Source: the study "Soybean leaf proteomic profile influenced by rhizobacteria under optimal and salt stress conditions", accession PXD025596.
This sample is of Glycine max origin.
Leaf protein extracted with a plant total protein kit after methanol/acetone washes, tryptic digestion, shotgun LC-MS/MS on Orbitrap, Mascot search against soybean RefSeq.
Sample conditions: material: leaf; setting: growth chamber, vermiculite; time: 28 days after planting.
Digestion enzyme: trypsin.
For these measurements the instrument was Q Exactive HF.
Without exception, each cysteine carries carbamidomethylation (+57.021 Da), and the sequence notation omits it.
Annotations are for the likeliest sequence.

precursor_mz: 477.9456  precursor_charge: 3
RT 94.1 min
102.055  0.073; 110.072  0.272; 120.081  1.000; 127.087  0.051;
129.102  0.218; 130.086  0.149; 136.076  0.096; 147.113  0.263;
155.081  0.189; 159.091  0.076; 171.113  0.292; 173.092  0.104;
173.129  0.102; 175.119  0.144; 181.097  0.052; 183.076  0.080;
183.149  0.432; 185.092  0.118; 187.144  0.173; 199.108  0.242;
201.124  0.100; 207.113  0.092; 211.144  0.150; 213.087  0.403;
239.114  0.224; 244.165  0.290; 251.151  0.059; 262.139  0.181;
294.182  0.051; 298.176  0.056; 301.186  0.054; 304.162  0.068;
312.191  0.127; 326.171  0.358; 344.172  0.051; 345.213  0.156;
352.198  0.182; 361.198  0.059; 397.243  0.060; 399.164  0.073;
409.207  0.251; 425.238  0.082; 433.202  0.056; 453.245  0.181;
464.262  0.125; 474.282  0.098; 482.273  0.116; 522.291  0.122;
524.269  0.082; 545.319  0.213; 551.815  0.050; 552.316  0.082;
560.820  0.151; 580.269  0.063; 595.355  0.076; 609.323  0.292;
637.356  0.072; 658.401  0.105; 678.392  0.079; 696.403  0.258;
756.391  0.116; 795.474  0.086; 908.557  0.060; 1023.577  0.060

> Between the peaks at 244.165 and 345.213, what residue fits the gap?
Gap: 101.048 | Match: threonine (T) | Residue mass: 101.048

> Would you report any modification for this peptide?
The answer is no.

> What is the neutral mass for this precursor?
The neutral mass is 1430.815 Da, from (m/z − 1.00728) × 3.

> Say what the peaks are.
147.113 y1 +K; 244.165 y2 +P; 345.213 y3 +T; 482.273 y4 +H; 595.355 y5 +I; 696.403 y6 +T; 795.474 y7 +V; 908.557 y8 +L; 1023.577 y9 +D; 560.820 y10(2+) +P; 199.108 b2 +TP; 312.191 b3 +L; 524.269 b5 +PD; 637.356 b6 +L; 129.102 y1-18; 130.086 y1-17; 464.262 y4-18; 678.392 y6-18; 551.815 y10-18(2+); 181.097 b2-18; 294.182 b3-18; 171.113 a2; 326.171 int(LPD); 352.198 int(TIH); 425.238 int(PDLV); 453.245 int(TIHT); 110.072 Imm-H

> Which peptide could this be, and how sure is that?
TPLPDLVTIHTPK
How sure: 99%
Another precursor seems to contribute: EAFSLFDK, 2+, precursor 478.74. Ions: 262.139 y2; 409.207 y3; 522.291 y4; 609.323 y5; 756.391 y6